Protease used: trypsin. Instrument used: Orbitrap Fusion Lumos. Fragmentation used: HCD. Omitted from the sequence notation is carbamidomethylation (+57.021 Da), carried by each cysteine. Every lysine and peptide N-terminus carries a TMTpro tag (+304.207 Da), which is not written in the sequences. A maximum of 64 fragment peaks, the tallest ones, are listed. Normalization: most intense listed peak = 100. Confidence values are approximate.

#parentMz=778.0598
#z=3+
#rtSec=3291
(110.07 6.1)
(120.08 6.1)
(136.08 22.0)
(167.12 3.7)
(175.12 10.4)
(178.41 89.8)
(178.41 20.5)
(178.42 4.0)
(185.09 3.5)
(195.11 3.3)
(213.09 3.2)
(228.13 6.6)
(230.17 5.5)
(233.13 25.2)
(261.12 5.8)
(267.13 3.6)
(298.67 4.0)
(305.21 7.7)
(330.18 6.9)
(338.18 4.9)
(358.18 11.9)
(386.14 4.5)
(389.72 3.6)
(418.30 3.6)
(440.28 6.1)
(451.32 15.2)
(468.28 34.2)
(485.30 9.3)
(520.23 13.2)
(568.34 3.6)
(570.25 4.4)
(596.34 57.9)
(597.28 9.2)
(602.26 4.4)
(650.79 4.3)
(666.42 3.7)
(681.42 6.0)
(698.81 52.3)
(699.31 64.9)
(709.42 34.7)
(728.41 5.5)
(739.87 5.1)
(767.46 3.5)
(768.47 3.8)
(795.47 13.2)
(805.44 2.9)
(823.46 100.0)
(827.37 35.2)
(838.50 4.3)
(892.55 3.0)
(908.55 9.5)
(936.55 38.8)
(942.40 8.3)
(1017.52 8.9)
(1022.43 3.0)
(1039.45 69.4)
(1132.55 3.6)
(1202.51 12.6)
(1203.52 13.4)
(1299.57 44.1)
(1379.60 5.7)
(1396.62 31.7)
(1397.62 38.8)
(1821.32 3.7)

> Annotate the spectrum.
* 175.12 = y1
* 338.18 = y2
* 597.28 = y4
* 827.37 = y6
* 942.40 = y7
* 1039.45 = y8
* 520.23 = y8^2+
* 1202.51 = y9
* 1299.57 = y10
* 1396.62 = y11
* 698.81 = y11^2+
* 468.28 = b1
* 596.34 = b2
* 709.42 = b3
* 823.46 = b4
* 936.55 = b5
* 1022.43 = y8-NH3
* 1379.60 = y11-NH3
* 440.28 = a1
* 568.34 = a2
* 681.42 = a3
* 795.47 = a4
* 908.55 = a5
* 167.12 = int PP-CO
* 185.09 = int PD-CO
* 195.11 = int PP
* 213.09 = int PD
* 228.13 = int LN
* 233.13 = int PY-CO
* 261.12 = int PY
* 358.18 = int PPY
* 570.25 = int PPYPD
* 136.08 = imm Y
* 305.21 = intact tag
* 699.31 = y11^2+ isotope
* 1203.52 = y9 isotope
* 1397.62 = y11 isotope

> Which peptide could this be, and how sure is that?
YQLNLPPYPDTECVYR
Confidence: confident, 99%

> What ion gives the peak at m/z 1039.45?
You are looking at y8 at m/z 1039.45, which corresponds to the last 8 residues (PDTECVYR), charge 1+.